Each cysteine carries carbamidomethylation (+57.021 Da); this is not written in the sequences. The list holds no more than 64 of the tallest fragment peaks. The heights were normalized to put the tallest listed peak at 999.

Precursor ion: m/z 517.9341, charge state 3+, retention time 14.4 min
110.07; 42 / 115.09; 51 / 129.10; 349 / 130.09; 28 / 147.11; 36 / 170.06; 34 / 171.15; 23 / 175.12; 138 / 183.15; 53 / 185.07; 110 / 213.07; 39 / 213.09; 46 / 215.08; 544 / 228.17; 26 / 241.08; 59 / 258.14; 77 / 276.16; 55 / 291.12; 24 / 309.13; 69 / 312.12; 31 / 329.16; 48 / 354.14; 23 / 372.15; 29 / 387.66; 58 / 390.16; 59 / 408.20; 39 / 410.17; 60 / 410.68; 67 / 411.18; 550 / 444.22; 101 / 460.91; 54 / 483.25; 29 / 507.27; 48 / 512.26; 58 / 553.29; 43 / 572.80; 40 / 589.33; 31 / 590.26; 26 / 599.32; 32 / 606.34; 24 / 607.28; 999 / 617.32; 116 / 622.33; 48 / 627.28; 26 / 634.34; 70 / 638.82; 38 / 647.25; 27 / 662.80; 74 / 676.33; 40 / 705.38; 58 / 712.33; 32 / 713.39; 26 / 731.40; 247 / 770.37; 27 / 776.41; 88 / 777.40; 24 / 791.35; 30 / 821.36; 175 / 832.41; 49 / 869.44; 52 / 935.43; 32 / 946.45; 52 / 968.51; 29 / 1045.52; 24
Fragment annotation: {"147.11": "y1 +K", "276.16": "y2 +E", "676.33": "y5 +ERD", "832.41": "y7 +GV", "946.45": "y8 +N", "1045.52": "y9 +V", "572.80": "y10^2 +V", "622.33": "y11^2 +V", "460.91": "y12^3 +H", "309.13": "b3 +NGH", "408.20": "b4 +V", "507.27": "b5 +V", "606.34": "b6 +V", "777.40": "b8 +NG", "638.82": "b12^2", "129.10": "y1-18", "130.09": "y1-17", "258.14": "y2-18", "291.12": "b3-18", "512.26": "parent-17^3", "110.07": "immonium H"}
Likeliest peptide: NGHVVVNGVERDEK, 90%
PTMs: none
Monoisotopic mass: 1550.7801 Da
Matched intensity: 22%
Bonds covered: 10 of 13
Observed mass: 1550.780 Da
Stretches of unproven order: N1-G2, E10-D12

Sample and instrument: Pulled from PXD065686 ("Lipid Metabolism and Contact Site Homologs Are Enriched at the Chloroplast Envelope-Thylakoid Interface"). The sample comes from Lathyrus oleraceus. Sample conditions: material: chloroplast membrane fraction; extract: sucrose gradient membrane fraction, in-gel tryptic digest. Digest: trypsin. Mass spectrometer: Orbitrap Eclipse.